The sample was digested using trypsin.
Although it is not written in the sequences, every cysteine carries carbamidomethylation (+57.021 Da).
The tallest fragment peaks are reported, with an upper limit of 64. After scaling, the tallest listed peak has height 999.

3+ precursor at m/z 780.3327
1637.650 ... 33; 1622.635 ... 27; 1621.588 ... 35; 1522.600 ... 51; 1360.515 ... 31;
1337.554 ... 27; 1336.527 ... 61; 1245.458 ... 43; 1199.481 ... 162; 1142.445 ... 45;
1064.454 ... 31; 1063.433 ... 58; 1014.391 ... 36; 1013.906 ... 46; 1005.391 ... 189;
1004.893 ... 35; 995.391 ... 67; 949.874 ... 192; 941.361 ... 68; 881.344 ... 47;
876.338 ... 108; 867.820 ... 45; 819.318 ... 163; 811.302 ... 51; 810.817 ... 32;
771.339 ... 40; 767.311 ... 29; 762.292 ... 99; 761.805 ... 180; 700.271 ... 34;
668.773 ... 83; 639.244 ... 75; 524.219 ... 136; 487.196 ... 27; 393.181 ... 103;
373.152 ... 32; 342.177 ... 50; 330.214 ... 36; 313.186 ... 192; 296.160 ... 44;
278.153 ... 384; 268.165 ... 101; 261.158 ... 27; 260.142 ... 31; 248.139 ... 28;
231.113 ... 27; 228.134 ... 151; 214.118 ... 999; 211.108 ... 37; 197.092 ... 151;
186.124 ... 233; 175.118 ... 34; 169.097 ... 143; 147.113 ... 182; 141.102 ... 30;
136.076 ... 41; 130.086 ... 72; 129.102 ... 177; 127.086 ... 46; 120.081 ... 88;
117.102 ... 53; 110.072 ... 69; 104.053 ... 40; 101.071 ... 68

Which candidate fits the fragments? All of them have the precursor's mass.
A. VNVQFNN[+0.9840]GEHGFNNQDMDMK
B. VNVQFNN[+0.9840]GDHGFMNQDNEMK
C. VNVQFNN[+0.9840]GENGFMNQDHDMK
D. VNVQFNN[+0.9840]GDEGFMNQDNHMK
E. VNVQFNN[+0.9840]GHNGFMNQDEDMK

Answer: A
The b and y ions that match come to 21 for A, 12 for B, 16 for C, 12 for D and 14 for E.

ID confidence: confident, 98%
Explained peaks:
mz,ion
214.12,b2
278.15,y2
186.12,a2
949.87,y16^2+
313.19,b3
1005.39,y17-17^2+
147.11,y1
761.81,y13^2+
129.10,y1-18
819.32,y14^2+
1199.48,y10
228.13,internal VQ
197.09,y3^2+
524.22,y4
876.34,y15^2+
393.18,y3
120.08,immonium F
668.77,y11^2+
639.24,y5
130.09,y1-17
110.07,immonium H
941.36,y16-17^2+
101.07,immonium Q
995.39,y8
1336.53,y11
1063.43,y18^2+
1522.60,y13
342.18,internal NVQ
881.34,y7
1013.91,y17^2+
867.82,y15-17^2+
296.16,b3-17
104.05,immonium M
1004.89,y17-18^2+
260.14,y2-18
767.31,y6